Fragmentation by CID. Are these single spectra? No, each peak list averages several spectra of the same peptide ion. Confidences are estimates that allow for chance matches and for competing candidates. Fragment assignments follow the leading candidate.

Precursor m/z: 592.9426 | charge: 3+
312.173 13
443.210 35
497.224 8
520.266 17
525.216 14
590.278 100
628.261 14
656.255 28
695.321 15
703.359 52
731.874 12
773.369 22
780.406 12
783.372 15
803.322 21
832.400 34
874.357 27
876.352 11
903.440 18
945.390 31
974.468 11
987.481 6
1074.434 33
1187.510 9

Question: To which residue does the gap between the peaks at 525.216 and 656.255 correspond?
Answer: The match is methionine (M): gap 131.039, residue mass 131.040.

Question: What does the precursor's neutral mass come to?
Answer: 1775.806 Da, found by subtracting 1.00728 from the m/z and multiplying the difference by 3.

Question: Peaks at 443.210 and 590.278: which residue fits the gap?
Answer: The separation is 147.068, consistent with phenylalanine (F) at residue mass 147.068.

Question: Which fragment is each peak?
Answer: 312.173 -> y2 +HR, 443.210 -> y3 +M, 590.278 -> y4 +F, 703.359 -> y5 +I, 832.400 -> y6 +E, 903.440 -> y7 +A, 974.468 -> y8 +A, 695.321 -> y11^2 +HMF, 525.216 -> b4, 656.255 -> b5 +M, 803.322 -> b6 +F, 874.357 -> b7 +A, 945.390 -> b8 +A, 1074.434 -> b9 +E, 1187.510 -> b10 +I, 497.224 -> a4, 628.261 -> a5

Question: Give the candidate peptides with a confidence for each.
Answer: C(cam)LNHMFAAEIFMHR
Certainty: 0.99
Next best: none in contention

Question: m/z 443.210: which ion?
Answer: The identity of the m/z 443.210 peak is y3: the last 3 residues (MHR), charge 1+.

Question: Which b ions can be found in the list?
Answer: b4, b5, b6, b7, b8, b9 and b10.

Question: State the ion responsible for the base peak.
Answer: m/z 590.278 corresponds to y4, i.e. the last 4 residues (FMHR), charge 1+.